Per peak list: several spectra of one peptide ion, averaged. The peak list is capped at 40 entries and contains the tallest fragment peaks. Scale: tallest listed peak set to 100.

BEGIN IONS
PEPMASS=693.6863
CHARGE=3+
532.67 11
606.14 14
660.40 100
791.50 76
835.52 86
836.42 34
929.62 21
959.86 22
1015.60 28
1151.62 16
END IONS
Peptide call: (itraq8)-SNDVDQTSHMLTVATR
Confidence in the match: 90%
Also possible: none close
PTMs: an iTRAQ 8-plex tag on the N-terminus
Formula: C78[13C]7H143N26[15N]O31S
Intensity explained: 86%
Organism: Arabidopsis thaliana
Annotated peaks: 660.40 [y6] | 791.50 [y7] | 1015.60 [y9] | 835.52 [b5] | 532.67 [b7^2] | 1151.62 [b8] | 836.42 [b5 isotope]

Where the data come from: Sample: Arabidopsis thaliana. Ions fragmented via CID. Low-resolution MS/MS; allow 0.5 m/z on fragment masses.